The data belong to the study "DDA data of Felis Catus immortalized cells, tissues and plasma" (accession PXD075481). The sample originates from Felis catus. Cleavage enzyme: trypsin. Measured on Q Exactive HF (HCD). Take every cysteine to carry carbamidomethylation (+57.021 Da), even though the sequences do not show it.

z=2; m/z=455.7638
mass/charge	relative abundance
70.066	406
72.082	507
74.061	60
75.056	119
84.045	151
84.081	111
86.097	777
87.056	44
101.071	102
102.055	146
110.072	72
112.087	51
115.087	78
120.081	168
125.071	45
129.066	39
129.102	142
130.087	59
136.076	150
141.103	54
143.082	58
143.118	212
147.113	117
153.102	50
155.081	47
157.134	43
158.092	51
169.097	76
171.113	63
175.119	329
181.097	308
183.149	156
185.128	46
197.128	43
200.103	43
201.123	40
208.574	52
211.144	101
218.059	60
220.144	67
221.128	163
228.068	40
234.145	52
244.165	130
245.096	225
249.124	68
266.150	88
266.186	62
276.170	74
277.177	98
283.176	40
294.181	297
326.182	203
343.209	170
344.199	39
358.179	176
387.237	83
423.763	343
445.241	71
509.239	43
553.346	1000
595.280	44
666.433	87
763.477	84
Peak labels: 175.12 [y1+ +R] | 343.21 [y3+ +PA] | 553.35 [y5+ +PL] | 277.18 [y5++] | 666.43 [y6+ +L] | 763.48 [y7+ +P] | 245.10 [b2+ +M(+15.99)P] | 358.18 [b3+ +L] | 158.09 [y1-NH3+] | 326.18 [y3-NH3+] | 181.10 [b2-CH4SO+] | 294.18 [b3-CH4SO+] | 423.76 [precursor-CH4SO++] | 141.10 [internal-PA-CO] | 169.10 [internal-PA] | 183.15 [internal-PL-CO] | 211.14 [internal-PL] | 70.07 [immonium P] | 86.10 [immonium L/I] | 112.09 [immonium R-NH3]
Likeliest peptide: M(+15.99)PLPLPAR 0.99
Modified residues: oxidation on M1
Elemental formula: C41H71N11O10S
Cleavages seen: 5 of 7
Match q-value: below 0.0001
Observed mass: 909.513 Da
Stretches of unproven order: P4-L5, P6-A7